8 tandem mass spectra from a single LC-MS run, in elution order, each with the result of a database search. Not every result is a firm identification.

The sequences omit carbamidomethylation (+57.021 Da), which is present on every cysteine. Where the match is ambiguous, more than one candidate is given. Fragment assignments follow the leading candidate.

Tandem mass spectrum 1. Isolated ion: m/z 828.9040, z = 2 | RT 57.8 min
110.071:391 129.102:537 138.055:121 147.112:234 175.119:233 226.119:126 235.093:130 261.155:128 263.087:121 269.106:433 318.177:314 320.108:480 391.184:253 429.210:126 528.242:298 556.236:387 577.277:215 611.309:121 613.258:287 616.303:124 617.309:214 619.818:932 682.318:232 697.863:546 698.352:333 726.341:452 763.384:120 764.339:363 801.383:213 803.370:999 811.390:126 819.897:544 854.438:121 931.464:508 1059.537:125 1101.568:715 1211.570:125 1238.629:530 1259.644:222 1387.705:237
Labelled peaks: nothing assigned
Suggested sequence: no reliable match

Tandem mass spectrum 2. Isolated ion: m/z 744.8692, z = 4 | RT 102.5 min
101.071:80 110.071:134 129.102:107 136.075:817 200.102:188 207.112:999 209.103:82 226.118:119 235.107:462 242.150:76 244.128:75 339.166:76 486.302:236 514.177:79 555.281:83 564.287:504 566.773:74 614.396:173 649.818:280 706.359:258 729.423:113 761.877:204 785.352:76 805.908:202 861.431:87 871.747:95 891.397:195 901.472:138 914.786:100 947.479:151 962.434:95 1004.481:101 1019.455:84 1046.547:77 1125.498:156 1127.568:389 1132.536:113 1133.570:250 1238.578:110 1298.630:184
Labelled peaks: nothing assigned
Suggested sequence: unassigned

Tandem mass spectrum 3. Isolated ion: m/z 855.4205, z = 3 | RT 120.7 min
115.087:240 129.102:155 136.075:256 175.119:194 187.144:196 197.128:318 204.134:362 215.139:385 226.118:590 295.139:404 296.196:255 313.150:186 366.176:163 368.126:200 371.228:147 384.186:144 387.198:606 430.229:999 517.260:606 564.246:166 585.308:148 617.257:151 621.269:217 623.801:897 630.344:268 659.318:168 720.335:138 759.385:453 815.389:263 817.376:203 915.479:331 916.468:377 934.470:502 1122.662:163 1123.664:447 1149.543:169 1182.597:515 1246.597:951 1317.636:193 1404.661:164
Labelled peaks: 204.13 is y2 +GK; 430.23 is y4 +PE; 517.26 is y5 +S; 630.34 is y6 +L; 759.39 is y7 +E; 915.48 is y9 +GV; 1149.54 is y11 +SM[Oxidation]; 1246.60 is y12 +P; 623.80 is y12^2+; 1317.64 is y13 +A; 659.32 is y13^2+; 1404.66 is y14 +S; 815.39 is y16^2+ +PQ; 215.14 is b2 +IT; 129.10 is y1-18; 1182.60 is y12-64; 197.13 is b2-18; 187.14 is a2; 226.12 is internal PQ; 295.14 is internal PQS-18; 313.15 is internal PQS; 384.19 is internal PQSA; 617.26 is internal PSM[Oxidation]GVE; 136.08 is imm Y
Suggested sequence: ITIGPVGYMPQSAPSM[Oxidation]GVELSPEGK selected as M+3, probability 0.65; or ITIGPVGYMPQ[Deamidated]SAPSM[Oxidation]GVELSPEGK selected as M+2, probability 0.25
A deamidated peptide is hard to tell from a heavier isotope of the unmodified one.

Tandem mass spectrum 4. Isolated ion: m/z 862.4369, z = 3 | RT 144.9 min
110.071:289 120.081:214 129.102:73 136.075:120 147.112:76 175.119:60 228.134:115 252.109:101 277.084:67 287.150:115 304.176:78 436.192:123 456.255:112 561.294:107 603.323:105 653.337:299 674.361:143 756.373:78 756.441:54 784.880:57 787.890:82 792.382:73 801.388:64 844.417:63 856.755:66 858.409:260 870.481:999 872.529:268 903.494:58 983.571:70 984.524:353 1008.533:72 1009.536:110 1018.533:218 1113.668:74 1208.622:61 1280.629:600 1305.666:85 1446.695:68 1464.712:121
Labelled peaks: 175.12 is y1 +R; 456.26 is y4 +PSP; 603.32 is y5 +F; 674.36 is y6 +A; 870.48 is y8 +PV; 984.52 is y9 +N; 561.29 is y10^2+ +H; 1305.67 is y12 +P[Oxidation]A; 653.34 is y12^2+; 304.18 is b2 +FR; 756.44 is b6; 1018.53 is b8 +FD; 1280.63 is b10 +FD; 1464.71 is b12 +P[Oxidation]A; 801.39 is b13^2+ +H; 858.41 is b14^2+ +N; 287.15 is b2-17; 1446.70 is b12-18; 792.38 is b13-18^2+; 856.76 is precursor-17^3+; 252.11 is internal HN; 436.19 is internal P[Oxidation]AHN; 110.07 is imm H; 120.08 is imm F
Suggested sequence: FRPELLFDFDP[Oxidation]AHNPVAFPSPR, probability 0.70

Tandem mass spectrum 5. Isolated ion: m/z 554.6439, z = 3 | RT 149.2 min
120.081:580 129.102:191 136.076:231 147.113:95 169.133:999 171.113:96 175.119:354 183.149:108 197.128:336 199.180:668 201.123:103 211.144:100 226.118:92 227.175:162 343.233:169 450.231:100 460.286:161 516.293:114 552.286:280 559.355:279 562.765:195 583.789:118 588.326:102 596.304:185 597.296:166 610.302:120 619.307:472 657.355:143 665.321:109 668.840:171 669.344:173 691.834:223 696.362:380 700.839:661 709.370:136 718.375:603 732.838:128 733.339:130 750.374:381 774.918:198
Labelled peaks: 175.12 is y1 +R; 460.29 is y4 +AIT; 559.36 is y5 +V; 718.38 is y13^2+; 774.92 is y14^2+ +I; 227.18 is b2 +LI; 657.36 is y6-17; 709.37 is y13-18^2+; 199.18 is a2
Suggested sequence: LISEIIPLADVAITR, carrying a calcium ion in place of two protons (+37.947 Da) at an undetermined site, probability 0.40

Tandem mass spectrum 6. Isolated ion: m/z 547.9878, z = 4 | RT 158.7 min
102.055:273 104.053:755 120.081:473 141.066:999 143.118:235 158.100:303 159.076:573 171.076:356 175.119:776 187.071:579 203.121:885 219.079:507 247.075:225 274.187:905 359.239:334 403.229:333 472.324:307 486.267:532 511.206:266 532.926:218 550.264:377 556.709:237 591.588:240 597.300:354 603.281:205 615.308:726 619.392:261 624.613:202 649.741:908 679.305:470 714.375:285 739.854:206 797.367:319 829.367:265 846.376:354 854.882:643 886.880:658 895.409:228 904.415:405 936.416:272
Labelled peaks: 175.12 is y1 +R; 274.19 is y2 +V; 403.23 is y3 +E; 550.26 is y4 +M[Oxidation]; 679.31 is y5 +E; 829.37 is y13^2+; 886.88 is y14^2+ +D; 936.42 is y15^2+ +V; 187.07 is b2 +AD; 486.27 is y4-64; 615.31 is y5-64; 714.38 is y6-64; 797.37 is y13-64^2+; 854.88 is y14-64^2+; 904.42 is y15-64^2+; 159.08 is a2; 102.06 is imm E; 104.05 is imm M
Suggested sequence: ADMVDDEELLELVEM[Oxidation]EVR and a calcium ion in place of two protons (+37.947 Da), position not fixed by the fragments, probability 0.90

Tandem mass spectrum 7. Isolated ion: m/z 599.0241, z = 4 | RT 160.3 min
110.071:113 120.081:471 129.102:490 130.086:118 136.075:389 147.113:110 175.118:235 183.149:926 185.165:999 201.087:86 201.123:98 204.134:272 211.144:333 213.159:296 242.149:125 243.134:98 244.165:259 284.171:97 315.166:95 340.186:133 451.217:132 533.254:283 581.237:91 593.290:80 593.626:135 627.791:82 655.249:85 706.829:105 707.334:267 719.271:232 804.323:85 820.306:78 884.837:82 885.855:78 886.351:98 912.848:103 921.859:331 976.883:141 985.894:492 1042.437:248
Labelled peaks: 147.11 is y1 +K; 204.13 is y2 +G; 533.25 is y5 +AEE; 719.27 is y13^2+; 804.32 is y15^2+ +GI; 885.86 is y16^2+ +Y; 985.89 is y18^2+ +EA; 1042.44 is y19^2+ +I; 213.16 is b2 +VL; 129.10 is y1-18; 130.09 is y1-17; 315.17 is y3-18; 976.88 is y18-18^2+; 185.17 is a2; 183.15 is internal LP-28; 201.09 is internal EA; 201.12 is internal SL; 211.14 is internal LP; 243.13 is internal IE; 340.19 is internal PIE; 136.08 is imm Y; 886.35 is y16^2+ M+1
Suggested sequence: VLPIEAYGIEMMSMGSLAEEGK plus a calcium ion in place of two protons (+37.947 Da), site not determined, probability 0.40

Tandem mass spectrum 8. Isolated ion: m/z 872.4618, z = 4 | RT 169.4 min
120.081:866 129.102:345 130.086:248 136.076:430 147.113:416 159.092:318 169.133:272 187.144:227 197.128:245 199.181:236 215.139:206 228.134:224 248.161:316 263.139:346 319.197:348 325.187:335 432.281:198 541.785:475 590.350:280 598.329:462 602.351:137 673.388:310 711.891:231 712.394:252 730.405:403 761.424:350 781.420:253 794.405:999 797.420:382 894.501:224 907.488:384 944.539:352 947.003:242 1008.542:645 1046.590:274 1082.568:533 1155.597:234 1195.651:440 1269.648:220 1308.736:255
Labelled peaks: 147.11 is y1 +K; 248.16 is y2 +T; 319.20 is y3 +A; 432.28 is y4 +L; 590.35 is y6 +SA; 794.41 is y8 +GM[Oxidation]; 907.49 is y9 +I; 1008.54 is y10 +T; 1155.60 is y11 +F; 1269.65 is y12 +N; 797.42 is y15^2+ +PVQ; 781.42 is b7; 894.50 is b8 +L; 1082.57 is b10 +GM; 541.79 is b10^2+; 1195.65 is b11 +L; 598.33 is b11^2+; 1308.74 is b12 +L; 711.89 is b13^2+ +N; 761.42 is b14^2+ +V; 947.00 is b17^2+ +WNA; 129.10 is y1-18; 130.09 is y1-17; 673.39 is y7-64; 730.41 is y8-64; 944.54 is y10-64; 169.13 is internal PV-28; 187.14 is internal TI-28; 197.13 is internal PV; 215.14 is internal TI; 228.13 is internal LN; 325.19 is internal PVQ; 120.08 is imm F; 159.09 is imm W; 712.39 is b13^2+ M+1
Suggested sequence: LPGRDELLGMLLNVWNAPVQNFTIGM[Oxidation]SALATK selected as M+1, probability 0.98
Elemental formula: C156H253N41O45S2

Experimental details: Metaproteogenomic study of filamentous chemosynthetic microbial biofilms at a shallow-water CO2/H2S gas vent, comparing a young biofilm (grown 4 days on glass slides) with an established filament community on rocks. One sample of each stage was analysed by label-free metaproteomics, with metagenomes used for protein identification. Conditions of this sample: organism: microbial mat metagenome (Epsilon- and Gammaproteobacteria); material: filamentous microbial biofilm; setting: shallow-water marine gas vent, about 3 m depth; extract: total protein, Laemmli buffer and urea, in-gel trypsin digest; method: label-free nanoLC-MS/MS, C18, Q Exactive HF, data-dependent acquisition. Peptides were generated by digestion with trypsin.